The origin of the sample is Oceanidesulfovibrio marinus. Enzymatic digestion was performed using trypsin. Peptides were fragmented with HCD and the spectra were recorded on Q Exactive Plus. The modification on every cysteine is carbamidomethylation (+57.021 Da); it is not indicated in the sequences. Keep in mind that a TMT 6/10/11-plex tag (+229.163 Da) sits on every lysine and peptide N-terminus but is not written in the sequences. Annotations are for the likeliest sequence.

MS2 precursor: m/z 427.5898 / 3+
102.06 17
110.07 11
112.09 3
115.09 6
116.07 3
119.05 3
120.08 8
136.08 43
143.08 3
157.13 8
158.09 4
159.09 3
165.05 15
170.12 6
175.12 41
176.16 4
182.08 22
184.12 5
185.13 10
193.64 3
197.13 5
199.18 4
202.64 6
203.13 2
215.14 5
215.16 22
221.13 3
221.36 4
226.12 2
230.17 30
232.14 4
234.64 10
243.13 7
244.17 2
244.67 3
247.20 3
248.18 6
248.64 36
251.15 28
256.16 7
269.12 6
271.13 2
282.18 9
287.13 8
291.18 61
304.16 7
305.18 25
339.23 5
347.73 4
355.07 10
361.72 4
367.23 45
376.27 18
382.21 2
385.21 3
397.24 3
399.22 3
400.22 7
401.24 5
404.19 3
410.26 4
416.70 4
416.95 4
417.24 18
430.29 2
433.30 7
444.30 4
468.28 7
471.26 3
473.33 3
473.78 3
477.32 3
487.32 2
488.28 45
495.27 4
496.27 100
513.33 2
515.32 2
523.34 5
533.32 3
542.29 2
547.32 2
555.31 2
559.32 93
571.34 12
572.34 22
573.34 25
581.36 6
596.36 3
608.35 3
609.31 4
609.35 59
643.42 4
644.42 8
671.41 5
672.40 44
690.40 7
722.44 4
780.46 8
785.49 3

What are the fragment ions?
175.12 [y1] | 304.16 [y2] | 417.24 [y3] | 488.28 [y4] | 559.32 [y5] | 672.40 [y6] | 785.49 [y7] | 367.23 [b1] | 184.12 [b1^2+] | 496.27 [b2] | 248.64 [b2^2+] | 609.35 [b3] | 305.18 [b3^2+] | 722.44 [b4] | 361.72 [b4^2+] | 397.24 [b5^2+] | 158.09 [y1-NH3] | 287.13 [y2-NH3] | 400.22 [y3-NH3] | 471.26 [y4-NH3] | 542.29 [y5-NH3] | 339.23 [a1] | 468.28 [a2] | 581.36 [a3] | 115.09 [internal-AA-CO] | 143.08 [internal-AA] | 157.13 [internal-IA-CO] | 185.13 [internal-IA] | 215.14 [internal-EI-CO] | 243.13 [internal-EI] | 256.16 [internal-IAA] | 385.21 [internal-AALE] | 102.06 [immonium E] | 110.07 [immonium H] | 112.09 [immonium R-NH3] | 230.17 [intact tag]

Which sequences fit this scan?
  HEIIAALER 0.99